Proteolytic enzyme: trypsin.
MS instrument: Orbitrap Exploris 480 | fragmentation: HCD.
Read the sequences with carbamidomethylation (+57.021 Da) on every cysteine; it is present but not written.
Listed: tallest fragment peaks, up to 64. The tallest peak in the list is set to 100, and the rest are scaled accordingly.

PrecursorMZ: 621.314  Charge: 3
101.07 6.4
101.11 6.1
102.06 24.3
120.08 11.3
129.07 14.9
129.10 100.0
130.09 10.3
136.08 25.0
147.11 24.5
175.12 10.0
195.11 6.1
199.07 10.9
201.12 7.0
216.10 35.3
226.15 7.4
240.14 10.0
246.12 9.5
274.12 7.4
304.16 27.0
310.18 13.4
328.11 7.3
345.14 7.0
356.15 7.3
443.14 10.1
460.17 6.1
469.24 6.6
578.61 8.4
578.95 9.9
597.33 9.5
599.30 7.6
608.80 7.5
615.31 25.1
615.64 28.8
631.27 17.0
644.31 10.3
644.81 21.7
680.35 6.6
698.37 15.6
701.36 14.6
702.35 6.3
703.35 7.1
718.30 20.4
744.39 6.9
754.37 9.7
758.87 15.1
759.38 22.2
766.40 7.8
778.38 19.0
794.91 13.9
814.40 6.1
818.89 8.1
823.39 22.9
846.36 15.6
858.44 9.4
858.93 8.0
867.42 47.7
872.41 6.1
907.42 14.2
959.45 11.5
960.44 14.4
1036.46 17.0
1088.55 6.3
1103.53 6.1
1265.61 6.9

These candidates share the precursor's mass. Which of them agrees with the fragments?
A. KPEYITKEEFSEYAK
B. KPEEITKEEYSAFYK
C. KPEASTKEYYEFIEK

Select B (KPEEITKEEYSAFYK).

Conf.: confident
Marked peaks: 101.11 a1 | 102.06 imm(E) | 120.08 imm(F) | 129.10 y1-H2O | 130.09 y1-NH3 | 136.08 imm(Y) | 147.11 y1 | 226.15 b2 | 310.18 y2 | 356.15 int(PEE) | 578.61 y14+++ | 578.95 y14+++ M+1 | 597.33 b5 | 615.31 y5 | 615.64 precursor-NH3+++ | 698.37 b6 | 754.37 y12++ | 778.38 y6 | 818.89 y13++ | 867.42 y14++ | 907.42 y7 | 1036.46 y8 | 1265.61 y10